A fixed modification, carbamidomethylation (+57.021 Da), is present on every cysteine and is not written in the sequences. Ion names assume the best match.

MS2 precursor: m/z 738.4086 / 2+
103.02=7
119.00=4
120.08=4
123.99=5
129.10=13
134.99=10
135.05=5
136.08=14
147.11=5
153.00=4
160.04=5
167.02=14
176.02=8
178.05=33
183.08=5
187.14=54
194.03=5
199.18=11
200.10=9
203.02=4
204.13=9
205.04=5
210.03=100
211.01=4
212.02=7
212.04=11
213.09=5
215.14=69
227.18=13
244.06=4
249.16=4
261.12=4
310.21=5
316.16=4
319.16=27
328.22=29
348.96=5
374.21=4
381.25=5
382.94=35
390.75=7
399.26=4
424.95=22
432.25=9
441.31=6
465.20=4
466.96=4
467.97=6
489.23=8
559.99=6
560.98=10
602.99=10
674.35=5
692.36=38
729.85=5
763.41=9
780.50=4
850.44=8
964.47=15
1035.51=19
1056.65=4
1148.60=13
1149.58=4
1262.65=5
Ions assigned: 129.10 [y(1)-H2O], 136.08 [Imm-Y], 147.11 [y(1)], 187.14 [a(2)], 199.18 [II-CO internal], 204.13 [y(2)], 215.14 [b(2)], 227.18 [II internal], 261.12 [PY internal], 310.21 [b(3)-H2O], 319.16 [y(3)], 328.22 [b(3)], 374.21 [PYI internal], 432.25 [y(4)], 441.31 [b(4)], 489.23 [PYIN[Deamidated] internal], 692.36 [y(6)], 763.41 [y(7)], 964.47 [y(9)], 1035.51 [y(10)], 1148.60 [y(11)]
Assignment: TIILANSAPYIN[Deamidated]GK, confident, 99%
Formula: C67H110N16O21
Theoretical neutral mass: 1474.8031 Da
Precursor error: -0.3 ppm
Matched intensity: 47%
Bond coverage: 10 of 13
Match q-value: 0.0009
Order not fixed by the main ion series: T1-I2, N6-S7, P9-Y10

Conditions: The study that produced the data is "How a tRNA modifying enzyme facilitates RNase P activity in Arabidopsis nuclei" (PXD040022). Derived from Nicotiana benthamiana. Recorded for this sample: material: leaves; extract: immunoprecipitation. Digestion was done with trypsin. Data acquired on Q Exactive.